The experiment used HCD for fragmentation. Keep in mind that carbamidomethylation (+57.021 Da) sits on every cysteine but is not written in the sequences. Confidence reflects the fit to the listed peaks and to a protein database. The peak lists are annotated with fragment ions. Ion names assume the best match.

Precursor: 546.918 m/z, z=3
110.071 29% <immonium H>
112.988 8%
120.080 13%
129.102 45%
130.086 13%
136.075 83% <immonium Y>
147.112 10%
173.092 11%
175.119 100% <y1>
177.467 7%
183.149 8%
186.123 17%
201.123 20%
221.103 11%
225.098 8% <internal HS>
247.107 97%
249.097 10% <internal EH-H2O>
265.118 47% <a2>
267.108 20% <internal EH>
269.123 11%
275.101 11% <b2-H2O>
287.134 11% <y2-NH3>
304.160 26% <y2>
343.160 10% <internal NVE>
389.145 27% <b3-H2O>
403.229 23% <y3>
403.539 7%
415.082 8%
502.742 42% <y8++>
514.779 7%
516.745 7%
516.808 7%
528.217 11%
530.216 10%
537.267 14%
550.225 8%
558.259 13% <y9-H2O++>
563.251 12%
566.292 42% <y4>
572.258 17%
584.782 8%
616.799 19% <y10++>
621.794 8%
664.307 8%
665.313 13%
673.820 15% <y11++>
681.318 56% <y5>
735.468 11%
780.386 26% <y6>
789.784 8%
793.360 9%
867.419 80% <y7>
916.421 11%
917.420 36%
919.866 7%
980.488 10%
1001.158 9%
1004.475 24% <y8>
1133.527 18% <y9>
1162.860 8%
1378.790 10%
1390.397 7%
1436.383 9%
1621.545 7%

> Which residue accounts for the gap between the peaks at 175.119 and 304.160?
The peaks are 129.041 apart, matching glutamate (E) with residue mass 129.043.

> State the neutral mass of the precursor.
Subtract 1.00728 from the m/z and multiply the result by 3: 1637.732 Da.

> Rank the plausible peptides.
EYNVEHSVDYVER [very high]

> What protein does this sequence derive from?
Syntaxin-1B (STX1B, P61266), residues 233 to 245.

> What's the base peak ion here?
Ion y1 is the peak at m/z 175.119: the last residue (R), charge 1+.

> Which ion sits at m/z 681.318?
Ion: y5. m/z: 681.318. Corresponds to the last 5 residues (DYVER), charge 1+.